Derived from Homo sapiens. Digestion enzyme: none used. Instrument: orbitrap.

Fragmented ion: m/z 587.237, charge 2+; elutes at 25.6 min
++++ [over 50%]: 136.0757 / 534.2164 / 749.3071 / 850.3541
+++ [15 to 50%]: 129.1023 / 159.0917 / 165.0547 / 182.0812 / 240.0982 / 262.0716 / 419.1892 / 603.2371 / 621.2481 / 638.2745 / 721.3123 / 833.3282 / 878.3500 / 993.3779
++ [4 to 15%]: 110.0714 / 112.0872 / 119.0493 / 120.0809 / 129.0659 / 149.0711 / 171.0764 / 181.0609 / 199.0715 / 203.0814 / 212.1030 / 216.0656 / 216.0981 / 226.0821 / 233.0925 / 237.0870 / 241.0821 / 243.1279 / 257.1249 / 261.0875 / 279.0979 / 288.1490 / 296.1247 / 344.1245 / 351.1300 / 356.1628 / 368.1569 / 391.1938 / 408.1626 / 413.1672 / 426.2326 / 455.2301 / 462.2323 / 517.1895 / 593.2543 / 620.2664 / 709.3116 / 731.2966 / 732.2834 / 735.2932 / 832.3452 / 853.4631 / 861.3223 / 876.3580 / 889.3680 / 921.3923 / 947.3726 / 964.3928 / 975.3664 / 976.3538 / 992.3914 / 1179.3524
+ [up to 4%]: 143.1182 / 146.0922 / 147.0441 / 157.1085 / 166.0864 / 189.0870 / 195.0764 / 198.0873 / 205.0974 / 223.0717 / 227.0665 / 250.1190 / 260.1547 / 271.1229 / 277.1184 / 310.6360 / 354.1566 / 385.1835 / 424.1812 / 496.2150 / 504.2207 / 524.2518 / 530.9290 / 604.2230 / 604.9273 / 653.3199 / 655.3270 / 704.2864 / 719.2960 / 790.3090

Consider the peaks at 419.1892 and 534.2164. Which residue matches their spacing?
Observed difference: 115.0272. Matching residue: aspartate (D). Residue mass: 115.0269.

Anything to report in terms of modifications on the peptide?
No, none.

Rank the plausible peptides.
- RMMDSQENY (99%)

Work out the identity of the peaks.
y1: 182.0812
y2: 296.1247
b2: 288.1490
b3: 419.1892
b4: 534.2164
b5: 621.2481
b6: 749.3071
b7: 878.3500
b8: 992.3914
y2-17: 279.0979
b2-17: 271.1229
b4-17: 517.1895
b5-18: 603.2371
b5-17: 604.2230
b6-18: 731.2966
b6-17: 732.2834
b7-17: 861.3223
b8-17: 975.3664
a2: 260.1547
a3: 391.1938
a5: 593.2543
a6: 721.3123
a7: 850.3541
a8: 964.3928
int(SQ-18): 198.0873
int(SQ): 216.0981
imm R-17: 112.0872
imm Y: 136.0757

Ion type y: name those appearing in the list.
y1 and y2.

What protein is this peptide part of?
Nuclear receptor coactivator 3 (NCOA3, Q9Y6Q9), residues 890 to 898.

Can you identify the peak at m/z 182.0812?
The ion y1 accounts for m/z 182.0812: the last residue (Y), charge 1+.